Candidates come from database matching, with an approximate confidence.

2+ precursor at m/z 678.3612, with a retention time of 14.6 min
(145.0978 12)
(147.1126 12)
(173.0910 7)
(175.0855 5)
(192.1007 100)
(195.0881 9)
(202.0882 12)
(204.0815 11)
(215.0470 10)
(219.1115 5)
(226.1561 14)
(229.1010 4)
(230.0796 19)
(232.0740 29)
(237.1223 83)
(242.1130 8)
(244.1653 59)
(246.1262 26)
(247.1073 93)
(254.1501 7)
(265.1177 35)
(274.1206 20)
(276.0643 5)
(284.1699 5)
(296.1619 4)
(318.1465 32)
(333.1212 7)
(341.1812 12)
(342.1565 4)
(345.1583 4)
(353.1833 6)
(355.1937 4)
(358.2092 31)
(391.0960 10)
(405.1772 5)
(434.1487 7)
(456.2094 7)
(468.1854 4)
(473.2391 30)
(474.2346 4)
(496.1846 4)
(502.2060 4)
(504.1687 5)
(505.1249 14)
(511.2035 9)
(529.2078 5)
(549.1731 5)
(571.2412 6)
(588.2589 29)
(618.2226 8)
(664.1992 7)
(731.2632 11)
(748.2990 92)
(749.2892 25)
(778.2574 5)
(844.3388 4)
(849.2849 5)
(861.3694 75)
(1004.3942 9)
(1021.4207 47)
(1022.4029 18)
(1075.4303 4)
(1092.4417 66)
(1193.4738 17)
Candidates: {"GHFHMIVIHHK": "good"}
PTMs: none
Precursor mass error: -0.2 ppm
Bond coverage: 4 of 10
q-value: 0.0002
Protein match: Semenogelin-2 (SEMG2, Q02383)
Residues: 121-131
Taxon: Homo sapiens
Stretches of unproven order: G1-H2, H4-H9
Fragment annotation: y1 = 147.1126, b2 = 195.0881, y2 = 284.1699, b3 = 342.1565
Looks chimeric with: YTAC[Carbamidomethyl]LC[Carbamidomethyl]DDNPK, charge 2, m/z 678.78; its peaks: y2 = 244.1653, b2 = 265.1177, y3 = 358.2092, y4 = 473.2391, b4 = 496.1846, y5 = 588.2589, y9 = 1092.4417

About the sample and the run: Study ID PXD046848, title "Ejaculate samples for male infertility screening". Organism: Homo sapiens. The sample: material: seminal plasma; clinical group: healthy normozoospermic fertile. Cleavage enzyme: trypsin. Analysis was carried out on Q Exactive HF.